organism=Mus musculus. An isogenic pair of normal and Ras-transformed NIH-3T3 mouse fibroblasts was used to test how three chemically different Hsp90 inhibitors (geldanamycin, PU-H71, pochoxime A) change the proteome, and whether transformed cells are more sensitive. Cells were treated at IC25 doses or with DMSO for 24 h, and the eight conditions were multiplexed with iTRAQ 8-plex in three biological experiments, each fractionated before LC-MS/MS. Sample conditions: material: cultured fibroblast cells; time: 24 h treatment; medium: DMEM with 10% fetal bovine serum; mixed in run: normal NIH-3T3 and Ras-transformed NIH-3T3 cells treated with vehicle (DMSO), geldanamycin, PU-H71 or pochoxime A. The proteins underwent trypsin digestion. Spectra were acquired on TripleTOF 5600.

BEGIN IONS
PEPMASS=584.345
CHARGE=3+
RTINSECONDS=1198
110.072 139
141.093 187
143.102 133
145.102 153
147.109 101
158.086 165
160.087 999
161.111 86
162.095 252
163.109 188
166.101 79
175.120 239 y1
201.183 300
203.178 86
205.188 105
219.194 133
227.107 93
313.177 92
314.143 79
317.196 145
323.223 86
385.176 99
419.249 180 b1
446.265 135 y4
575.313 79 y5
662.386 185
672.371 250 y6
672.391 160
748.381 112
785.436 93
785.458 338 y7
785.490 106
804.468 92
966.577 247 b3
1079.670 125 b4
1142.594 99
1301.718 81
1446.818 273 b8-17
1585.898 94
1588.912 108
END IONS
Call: [iTRAQ8plex]-NK[iTRAQ8plex]DLPESALR
Confidence: near certain, 99%
Mods: an iTRAQ 8-plex tag on the N-terminus and an iTRAQ 8-plex tag on K2 | Theoretical neutral mass: 1750.0199 Da | Bonds covered: 6 of 9 | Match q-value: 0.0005 | Observed mass: 1750.013 Da